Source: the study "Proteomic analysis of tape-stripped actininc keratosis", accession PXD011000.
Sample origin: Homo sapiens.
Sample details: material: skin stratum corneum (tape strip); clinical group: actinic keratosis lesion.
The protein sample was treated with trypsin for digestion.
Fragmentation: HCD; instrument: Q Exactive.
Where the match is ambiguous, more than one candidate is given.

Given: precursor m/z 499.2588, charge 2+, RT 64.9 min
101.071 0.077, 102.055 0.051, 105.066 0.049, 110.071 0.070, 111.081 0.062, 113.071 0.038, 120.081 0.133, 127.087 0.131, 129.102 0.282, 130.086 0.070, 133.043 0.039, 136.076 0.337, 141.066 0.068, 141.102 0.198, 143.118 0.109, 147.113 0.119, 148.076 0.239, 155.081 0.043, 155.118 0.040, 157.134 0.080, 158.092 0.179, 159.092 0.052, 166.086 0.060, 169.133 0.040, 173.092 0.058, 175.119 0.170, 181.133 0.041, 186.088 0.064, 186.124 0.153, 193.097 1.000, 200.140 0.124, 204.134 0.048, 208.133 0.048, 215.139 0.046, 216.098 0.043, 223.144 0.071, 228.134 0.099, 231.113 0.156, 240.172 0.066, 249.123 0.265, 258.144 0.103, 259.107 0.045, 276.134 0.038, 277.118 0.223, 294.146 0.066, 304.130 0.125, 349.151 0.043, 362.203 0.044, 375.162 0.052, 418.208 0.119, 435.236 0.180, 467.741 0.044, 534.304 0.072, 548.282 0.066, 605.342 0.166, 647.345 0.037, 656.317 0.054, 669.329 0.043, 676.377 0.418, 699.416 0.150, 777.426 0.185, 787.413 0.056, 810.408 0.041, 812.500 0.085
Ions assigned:
imm Y 136.076
internal-TA-H2O 155.081
y1-NH3+ 158.092
internal-TA 173.092
y1+ 175.119
a1+ 193.097
a2+ 294.146
b2-H2O+ 304.130
b3-H2O+ 375.162
y3-NH3+ 418.208
y3+ 435.236
y4+ 534.304
y5+ 605.342
y6+ 676.377
y7+ 777.426
Leading candidate: [Carbamidomethyl]-YTAAVPYR - probable
Modified residues: carbamidomethylation on the N-terminus; Monoisotopic mass: 996.5029 Da; Matched intensity: 42%; Protein: 7-dehydrocholesterol reductase (DHCR7, Q9UBM7); Species: Homo sapiens; Precursor neutral mass: 996.503 Da; Stretches of unproven order: P6-Y7